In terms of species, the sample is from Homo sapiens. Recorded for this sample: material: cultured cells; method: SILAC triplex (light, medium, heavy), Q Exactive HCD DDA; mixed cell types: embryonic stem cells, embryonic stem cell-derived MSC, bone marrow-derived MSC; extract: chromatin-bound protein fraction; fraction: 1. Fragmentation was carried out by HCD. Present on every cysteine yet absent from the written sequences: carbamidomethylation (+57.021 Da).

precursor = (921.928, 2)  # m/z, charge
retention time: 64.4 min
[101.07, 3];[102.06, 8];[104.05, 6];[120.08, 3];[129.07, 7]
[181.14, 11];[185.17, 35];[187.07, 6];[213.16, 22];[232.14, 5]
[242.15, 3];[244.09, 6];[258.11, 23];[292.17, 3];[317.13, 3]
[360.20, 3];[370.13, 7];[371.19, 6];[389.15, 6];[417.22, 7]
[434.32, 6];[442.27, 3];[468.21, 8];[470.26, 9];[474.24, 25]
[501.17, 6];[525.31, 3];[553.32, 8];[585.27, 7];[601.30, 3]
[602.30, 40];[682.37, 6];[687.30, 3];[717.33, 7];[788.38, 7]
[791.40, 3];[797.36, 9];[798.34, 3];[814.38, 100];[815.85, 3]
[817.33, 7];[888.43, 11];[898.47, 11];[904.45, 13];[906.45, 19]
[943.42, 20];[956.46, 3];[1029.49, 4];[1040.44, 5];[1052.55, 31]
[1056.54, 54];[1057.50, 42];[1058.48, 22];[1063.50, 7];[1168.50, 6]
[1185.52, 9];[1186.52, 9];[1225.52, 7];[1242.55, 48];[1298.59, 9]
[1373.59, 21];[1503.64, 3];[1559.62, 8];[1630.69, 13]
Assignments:
  232.14 y2
  360.20 y3
  417.22 y4
  474.24 y5
  602.30 y6
  717.33 y7
  814.38 y8
  943.42 y9
  1185.52 y11
  1242.55 y12
  1373.59 y13
  687.30 y13++
  1630.69 y16
  815.85 y16++
  213.16 b2
  470.26 b5
  601.30 b6
  585.27 y6-NH3
  797.36 y8-NH3
  1040.44 y10-NH3
  1168.50 y11-NH3
  1225.52 y12-NH3
  185.17 a2
  442.27 a5
  129.07 AG internal
  187.07 GE internal
  244.09 NE internal
  258.11 AGE internal
  317.13 MGQ internal
  389.15 AGEM internal
  101.07 imm Q
  102.06 imm E
  104.05 imm M
  1186.52 y11 M+1
Ranked matches:
1) LVAGEMGQNEPDQGGQRG [secure]
Modified residues: none
Formula: C73H119N25O29S
Calculated mass: 1841.8326 Da
Bonds covered: 12 of 17
Protein: 3-hydroxyacyl-CoA dehydrogenase type-2 (HSD17B10, Q99714)
Location: 131-148
Neutral mass: 1841.841 Da
Order taken from the database: L1-V2, A3-E5, Q8-N9, R17-G18